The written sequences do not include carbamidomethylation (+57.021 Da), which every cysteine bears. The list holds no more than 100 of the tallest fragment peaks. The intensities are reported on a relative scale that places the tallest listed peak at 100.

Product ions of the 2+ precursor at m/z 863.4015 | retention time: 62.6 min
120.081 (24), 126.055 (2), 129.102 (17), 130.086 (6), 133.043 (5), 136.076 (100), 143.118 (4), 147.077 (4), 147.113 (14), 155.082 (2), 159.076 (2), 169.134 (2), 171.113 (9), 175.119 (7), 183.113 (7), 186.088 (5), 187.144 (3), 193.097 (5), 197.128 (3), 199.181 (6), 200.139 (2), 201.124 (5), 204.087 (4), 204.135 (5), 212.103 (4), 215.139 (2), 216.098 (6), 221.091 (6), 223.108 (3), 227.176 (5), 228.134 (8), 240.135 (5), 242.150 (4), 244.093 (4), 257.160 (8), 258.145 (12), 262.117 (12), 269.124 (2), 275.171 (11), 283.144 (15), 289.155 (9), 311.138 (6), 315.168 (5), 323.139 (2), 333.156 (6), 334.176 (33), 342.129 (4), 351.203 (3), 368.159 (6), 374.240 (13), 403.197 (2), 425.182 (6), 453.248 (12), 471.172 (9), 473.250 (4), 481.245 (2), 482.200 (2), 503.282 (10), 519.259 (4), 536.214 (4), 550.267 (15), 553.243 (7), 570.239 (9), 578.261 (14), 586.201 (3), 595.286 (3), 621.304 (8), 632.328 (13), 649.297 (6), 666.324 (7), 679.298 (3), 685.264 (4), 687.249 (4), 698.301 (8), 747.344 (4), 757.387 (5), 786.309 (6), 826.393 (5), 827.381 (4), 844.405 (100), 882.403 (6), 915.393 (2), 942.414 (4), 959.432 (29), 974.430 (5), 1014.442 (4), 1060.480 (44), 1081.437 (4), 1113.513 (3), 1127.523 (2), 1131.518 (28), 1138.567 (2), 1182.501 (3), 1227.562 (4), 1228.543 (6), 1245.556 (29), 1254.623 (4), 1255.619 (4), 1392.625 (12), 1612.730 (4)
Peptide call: IGYFNATDPDEEVQK (prob. 99%)
Mods: none; Precursor neutral mass: 1724.788 Da; Stretches of unproven order: I1-G2
Explained peaks: 120.081 imm F; 129.102 y1-H2O; 130.086 y1-NH3; 136.076 imm Y; 143.118 a2; 147.113 y1; 171.113 b2; 186.088 NA internal; 193.097 GY-CO internal; 200.139 VQ-CO internal; 221.091 GY internal; 228.134 VQ internal; 257.160 y2-H2O; 258.145 y2-NH3; 262.117 FN internal; 275.171 y2; 283.144 YF-CO internal; 311.138 YF internal; 333.156 FNA internal; 334.176 b3; 342.129 PDE internal; 368.159 GYF internal; 374.240 y3; 425.182 YFN internal; 453.248 a4; 471.172 PDEE internal; 481.245 b4; 482.200 GYFN internal; 503.282 y4; 570.239 PDEEV internal; 578.261 b5-NH3; 595.286 b5; 632.328 y5; 649.297 b6-NH3; 666.324 b6; 698.301 PDEEVQ internal; 747.344 y6; 826.393 y7-H2O; 827.381 y7-NH3; 844.405 y7; 882.403 b8; 959.432 y8; 1060.480 y9; 1113.513 y10-H2O; 1131.518 y10; 1228.543 y11-NH3; 1245.556 y11; 1392.625 y12

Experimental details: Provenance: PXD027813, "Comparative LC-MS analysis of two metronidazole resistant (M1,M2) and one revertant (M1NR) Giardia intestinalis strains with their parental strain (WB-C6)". Sample source (organism): Giardia lamblia ATCC 50803. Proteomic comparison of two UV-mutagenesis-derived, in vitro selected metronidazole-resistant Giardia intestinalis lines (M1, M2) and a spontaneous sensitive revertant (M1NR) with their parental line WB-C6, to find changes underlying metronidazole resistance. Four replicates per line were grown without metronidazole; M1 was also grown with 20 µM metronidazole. Recorded for this sample: material: trophozoite cells; medium: TYI-S-33; strain: WB-C6; genotype: parental, metronidazole sensitive. enzyme=trypsin. How were the spectra acquired? On Q Exactive Plus, using HCD.